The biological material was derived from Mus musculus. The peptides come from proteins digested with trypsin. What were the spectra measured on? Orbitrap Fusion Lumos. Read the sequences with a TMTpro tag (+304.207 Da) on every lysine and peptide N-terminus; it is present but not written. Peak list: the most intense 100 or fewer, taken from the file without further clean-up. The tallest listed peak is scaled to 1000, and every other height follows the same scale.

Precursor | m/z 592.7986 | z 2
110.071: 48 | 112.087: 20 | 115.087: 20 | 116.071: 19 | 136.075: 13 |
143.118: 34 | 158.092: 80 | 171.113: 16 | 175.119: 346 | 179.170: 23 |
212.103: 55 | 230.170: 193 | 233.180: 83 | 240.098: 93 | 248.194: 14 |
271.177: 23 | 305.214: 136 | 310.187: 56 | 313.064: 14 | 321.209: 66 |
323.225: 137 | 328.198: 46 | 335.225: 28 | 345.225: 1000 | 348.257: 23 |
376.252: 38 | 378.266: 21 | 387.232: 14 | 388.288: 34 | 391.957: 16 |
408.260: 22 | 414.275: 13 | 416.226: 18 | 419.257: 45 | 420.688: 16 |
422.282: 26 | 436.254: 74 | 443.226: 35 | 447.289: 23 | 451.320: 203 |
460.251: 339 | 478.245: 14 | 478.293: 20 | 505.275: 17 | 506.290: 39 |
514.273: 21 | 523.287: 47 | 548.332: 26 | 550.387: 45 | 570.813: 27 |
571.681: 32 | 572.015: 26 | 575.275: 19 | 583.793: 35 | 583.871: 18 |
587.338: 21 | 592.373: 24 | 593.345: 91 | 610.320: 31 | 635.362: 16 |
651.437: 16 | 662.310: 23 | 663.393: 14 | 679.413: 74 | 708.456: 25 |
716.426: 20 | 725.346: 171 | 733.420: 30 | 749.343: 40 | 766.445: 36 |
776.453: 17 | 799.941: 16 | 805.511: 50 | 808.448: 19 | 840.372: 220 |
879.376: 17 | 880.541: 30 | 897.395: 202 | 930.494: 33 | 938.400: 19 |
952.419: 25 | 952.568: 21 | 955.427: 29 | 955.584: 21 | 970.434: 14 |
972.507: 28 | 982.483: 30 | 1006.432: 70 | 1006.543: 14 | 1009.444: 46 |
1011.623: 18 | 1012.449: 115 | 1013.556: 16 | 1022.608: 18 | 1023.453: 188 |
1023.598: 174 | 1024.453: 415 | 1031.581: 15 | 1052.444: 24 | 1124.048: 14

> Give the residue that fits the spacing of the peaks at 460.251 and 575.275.
The difference is 115.024, which corresponds to aspartate (D), residue mass 115.027.

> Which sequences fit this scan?
  MSSDDGIR [almost certain, 99%]

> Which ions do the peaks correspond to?
175.12 = y(1) | 345.23 = y(3) | 460.25 = y(4) | 575.28 = y(5) | 662.31 = y(6) | 749.34 = y(7) | 436.25 = b(1) | 523.29 = b(2) | 610.32 = b(3) | 725.35 = b(4) | 840.37 = b(5) | 897.40 = b(6) | 158.09 = y(1)-NH3 | 271.18 = y(2)-NH3 | 328.20 = y(3)-NH3 | 443.23 = y(4)-NH3 | 505.28 = b(2)-H2O | 879.38 = b(6)-H2O | 408.26 = a(1) | 583.79 = p-H2O(2+) | 143.12 = internal-GI-CO | 171.11 = internal-GI | 112.09 = imm. R-NH3 | 305.21 = cleaved tag